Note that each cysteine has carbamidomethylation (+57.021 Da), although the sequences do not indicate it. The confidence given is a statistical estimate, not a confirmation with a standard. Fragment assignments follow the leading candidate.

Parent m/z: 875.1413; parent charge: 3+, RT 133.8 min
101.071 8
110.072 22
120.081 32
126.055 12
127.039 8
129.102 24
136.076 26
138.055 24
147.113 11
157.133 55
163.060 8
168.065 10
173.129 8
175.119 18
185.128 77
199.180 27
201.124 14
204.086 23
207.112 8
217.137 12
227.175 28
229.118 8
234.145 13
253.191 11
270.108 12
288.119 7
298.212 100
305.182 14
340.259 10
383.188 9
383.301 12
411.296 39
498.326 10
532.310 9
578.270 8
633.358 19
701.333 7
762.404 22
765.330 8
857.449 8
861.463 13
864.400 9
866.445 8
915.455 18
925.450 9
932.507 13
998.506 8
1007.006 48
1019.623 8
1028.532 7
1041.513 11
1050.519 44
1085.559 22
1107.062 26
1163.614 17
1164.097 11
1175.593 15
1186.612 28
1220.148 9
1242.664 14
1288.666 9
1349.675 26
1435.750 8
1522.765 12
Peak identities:
298.212: b3
185.128: b2
157.133: a2
1007.006: y19++
1050.519: y20++
411.296: b4
120.081: immonium F
227.175: int IL
199.180: int IL-CO
1107.062: y21++
129.102: y1-H2O
762.404: y7
110.072: immonium H
633.358: y6
1163.614: y22++
1175.593: y11
201.124: y4-NH3++
305.182: y3
234.145: y2
932.507: y9
861.463: y8
1522.765: y14
383.301: a4
1041.513: y20-H2O++
147.113: y1
340.259: int ILL
532.310: y5
1220.148: y23++
1288.666: y12
229.118: int VE
101.071: immonium Q
1435.750: y13
578.270: int PQGAHS
Leading candidate: AILLLSPQGAHSFINEAVETNLASK (confident, 99%)
Modifications: none
Calculated mass: 2622.4017 Da
Cleavages seen: 17 of 24
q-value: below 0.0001
Source protein: Glutamate receptor ionotropic, delta-1 (Grid1, Q61627)
Residues: 227-251
Neutral mass: 2622.402 Da

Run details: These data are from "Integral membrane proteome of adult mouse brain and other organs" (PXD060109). The sample was sourced from Mus musculus. The proteins underwent trypsin digestion.